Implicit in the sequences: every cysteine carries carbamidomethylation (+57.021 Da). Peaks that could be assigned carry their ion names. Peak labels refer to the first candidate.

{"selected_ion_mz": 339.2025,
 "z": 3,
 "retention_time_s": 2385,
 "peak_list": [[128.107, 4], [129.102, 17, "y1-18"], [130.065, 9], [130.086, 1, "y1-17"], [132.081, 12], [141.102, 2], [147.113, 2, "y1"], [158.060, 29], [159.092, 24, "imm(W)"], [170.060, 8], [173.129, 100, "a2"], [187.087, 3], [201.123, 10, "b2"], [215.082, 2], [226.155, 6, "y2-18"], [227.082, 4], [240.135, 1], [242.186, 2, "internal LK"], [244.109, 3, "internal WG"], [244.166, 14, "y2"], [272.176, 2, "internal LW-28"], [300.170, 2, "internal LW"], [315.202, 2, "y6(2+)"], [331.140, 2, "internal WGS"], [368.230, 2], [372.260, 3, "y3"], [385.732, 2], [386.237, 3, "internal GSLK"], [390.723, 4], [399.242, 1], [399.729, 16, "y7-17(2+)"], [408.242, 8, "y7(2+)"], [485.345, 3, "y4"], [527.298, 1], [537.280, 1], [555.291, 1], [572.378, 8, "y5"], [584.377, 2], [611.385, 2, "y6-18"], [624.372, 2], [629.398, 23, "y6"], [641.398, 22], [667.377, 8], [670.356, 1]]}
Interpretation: SLWGSLKPK
How sure: 99%
Mods: none | Chemical formula: C48H78N12O12 | Error: -0.5 ppm | Residues the ladder does not order: S1-L2

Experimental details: Biological source: Homo sapiens. Which fragmentation method? HCD.